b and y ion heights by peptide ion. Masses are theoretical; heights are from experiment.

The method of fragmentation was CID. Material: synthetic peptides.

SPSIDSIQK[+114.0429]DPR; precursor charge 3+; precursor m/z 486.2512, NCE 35
BEGIN PEAKS
828.410/3 "b8"
757.395/2 "y5"
700.351/3 "b7"
636.831/7 "y10++"
629.337/4 "y4"
593.291/100 "b10++"
587.267/2 "b6"
536.773/4 "y8++"
535.777/3 "b9++"
500.235/3 "b5"
387.199/1 "y3"
385.208/1 "b4"
379.201/1 "y5++"
272.172/58 "y2"
185.092/3 "b2"
175.119/3 "y1"
END PEAKS

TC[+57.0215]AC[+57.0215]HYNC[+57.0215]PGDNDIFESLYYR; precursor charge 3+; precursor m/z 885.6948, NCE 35
BEGIN PEAKS
1678.604/1 "b14"
1588.728/4 "y13"
1565.520/1 "b13"
1491.675/2 "y12"
1434.654/3 "y11"
1336.450/3 "b11"
1319.627/11 "y10"
1277.515/1 "y20++"
1240.983/4 "b20++"
1221.423/4 "b10"
1205.584/9 "y9"
1197.499/30 "y19++"
1161.981/3 "y18++"
1159.451/13 "b19++"
1090.557/19 "y8"
1081.965/3 "y17++"
1077.919/12 "b18++"
1067.349/51 "b8"
1021.377/12 "b17++"
1013.436/6 "y16++"
977.473/100 "y7"
931.904/4 "y15++"
913.340/14 "b15++"
907.319/13 "b7"
874.883/23 "y14++"
839.806/55 "b14++"
830.404/42 "y6"
794.868/90 "y13++"
793.276/9 "b6"
783.264/42 "b13++"
725.750/9 "b12++"
717.830/4 "y11++"
701.362/31 "y5"
668.729/15 "b11++"
660.317/7 "y10++"
630.212/3 "b5"
614.330/13 "y4"
611.215/3 "b10++"
603.295/2 "y9++"
582.705/3 "b9++"
534.178/5 "b8++"
501.246/21 "y3"
493.153/2 "b4"
489.240/4 "y7++"
454.163/2 "b7++"
338.182/7 "y2"
262.086/2 "b2"
END PEAKS

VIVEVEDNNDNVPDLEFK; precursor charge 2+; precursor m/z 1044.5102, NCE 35
BEGIN PEAKS
1941.908/1 "b17"
1794.839/5 "b16"
1665.797/4 "b15"
1647.750/1 "y14"
1552.713/1 "b14"
1548.681/3 "y13"
1419.639/4 "y12"
1340.633/69 "b12"
1304.612/4 "y11"
1241.564/3 "b11"
1190.569/3 "y10"
1127.521/2 "b10"
1076.526/2 "y9"
1012.495/6 "b9"
961.499/6 "y8"
938.434/4 "y16++"
888.900/3 "y15++"
847.456/6 "y7"
748.388/100 "y6"
652.810/1 "y11++"
651.335/2 "y5"
540.339/3 "b5"
536.308/5 "y4"
441.271/1 "b4"
423.224/2 "y3"
END PEAKS

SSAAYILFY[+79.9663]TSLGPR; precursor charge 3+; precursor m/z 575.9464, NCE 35
BEGIN PEAKS
1284.555/1 "b11"
1197.523/3 "b10"
1096.475/5 "b9"
1020.455/5 "y8"
873.387/10 "y7"
853.445/4 "b8"
819.900/1 "y14++"
740.865/4 "y12++"
706.377/18 "b7"
705.347/3 "y11++"
630.357/4 "y6"
623.815/10 "y10++"
593.293/13 "b6"
567.273/100 "y9++"
529.309/12 "y5"
510.731/32 "y8++"
480.209/14 "b5"
442.277/18 "y4"
437.197/4 "y7++"
329.193/59 "y3"
317.146/7 "b4"
315.682/4 "y6++"
272.172/9 "y2"
246.108/5 "b3"
221.642/1 "y4++"
175.119/5 "y1"
END PEAKS

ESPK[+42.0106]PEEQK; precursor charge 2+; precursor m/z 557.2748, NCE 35
BEGIN PEAKS
897.468/4 "y7"
800.415/1 "y6"
630.309/82 "y5"
492.753/1 "y8++"
484.240/4 "b4"
449.237/100 "y7++"
404.214/2 "y3"
275.171/2 "y2"
END PEAKS

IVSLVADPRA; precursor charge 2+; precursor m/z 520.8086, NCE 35
BEGIN PEAKS
927.526/2 "y9"
828.457/61 "y8"
795.461/3 "b8"
741.425/8 "y7"
698.408/40 "b7"
628.341/40 "y6"
583.381/23 "b6"
529.273/38 "y5"
512.344/34 "b5"
476.285/6 "b9++"
464.267/4 "y9++"
458.236/29 "y4"
414.732/13 "y8++"
413.276/17 "b4"
371.216/4 "y7++"
343.209/100 "y3"
314.674/2 "y6++"
300.192/8 "b3"
213.160/16 "b2"
END PEAKS

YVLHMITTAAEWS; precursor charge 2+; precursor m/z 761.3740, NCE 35
BEGIN PEAKS
1259.609/2 "y11"
1230.619/96 "b11"
1146.525/1 "y10"
1101.576/40 "b10"
1030.539/28 "b9"
959.502/14 "b8"
858.454/17 "b7"
708.853/100 "b12++"
679.842/6 "y12++"
664.294/17 "y6"
644.323/15 "b5"
630.308/5 "y11++"
615.813/20 "b11++"
573.766/2 "y10++"
563.246/7 "y5"
551.292/4 "b10++"
515.773/2 "b9++"
513.282/2 "b4"
492.209/8 "y4"
429.731/2 "b7++"
421.172/7 "y3"
292.129/21 "y2"
END PEAKS